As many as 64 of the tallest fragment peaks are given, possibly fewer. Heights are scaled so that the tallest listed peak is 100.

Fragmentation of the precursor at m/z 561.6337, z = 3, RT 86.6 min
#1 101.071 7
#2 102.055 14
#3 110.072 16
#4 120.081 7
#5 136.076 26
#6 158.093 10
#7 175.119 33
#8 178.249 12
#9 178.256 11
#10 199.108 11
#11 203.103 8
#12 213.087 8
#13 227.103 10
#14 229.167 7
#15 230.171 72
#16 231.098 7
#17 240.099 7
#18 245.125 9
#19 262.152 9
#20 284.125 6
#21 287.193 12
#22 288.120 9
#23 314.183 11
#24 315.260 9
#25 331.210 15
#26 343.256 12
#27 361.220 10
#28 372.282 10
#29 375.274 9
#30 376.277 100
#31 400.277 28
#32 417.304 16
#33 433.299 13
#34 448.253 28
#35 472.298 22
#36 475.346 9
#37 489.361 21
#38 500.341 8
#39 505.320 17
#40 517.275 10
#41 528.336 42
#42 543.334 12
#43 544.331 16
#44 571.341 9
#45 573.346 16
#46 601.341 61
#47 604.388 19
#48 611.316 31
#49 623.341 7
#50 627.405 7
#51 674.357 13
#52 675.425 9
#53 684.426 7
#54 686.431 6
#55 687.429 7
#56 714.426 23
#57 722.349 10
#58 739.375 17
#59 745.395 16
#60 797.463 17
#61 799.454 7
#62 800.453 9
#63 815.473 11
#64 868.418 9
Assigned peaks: 230.171 -> cleaved tag, 601.341 -> b3, 175.119 -> y1, 611.316 -> y5, 448.253 -> y4, 136.076 -> Imm-Y, 714.426 -> b4, 472.298 -> b2, 739.375 -> y6, 797.463 -> b5-H2O, 573.346 -> a3, 102.055 -> Imm-E, 343.256 -> b1, 815.473 -> b5, 361.220 -> y3, 722.349 -> y6-NH3, 158.093 -> y1-NH3, 245.125 -> y2-NH3, 868.418 -> y7, 262.152 -> y2, 315.260 -> a1, 101.071 -> Imm-Q, 686.431 -> a4
Putative IDs: {"[TMT6plex]-IEELTEQYSVSR": 0.99}
Modified residues: a TMT 6/10/11-plex tag on the N-terminus
Backbone bonds with an ion: 11 of 11
From protein: GTPase Der (der, B8G2P9)
Position in protein: 240-251
Species: Desulfitobacterium hafniense
Neutral mass: 1681.879 Da
Stretches of unproven order: none

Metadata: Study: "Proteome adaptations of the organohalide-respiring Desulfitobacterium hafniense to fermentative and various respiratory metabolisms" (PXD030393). The sample derives from Desulfitobacterium hafniense DCB-2. Cleaved with trypsin. Instrument = Orbitrap Fusion Lumos; fragmentation = HCD.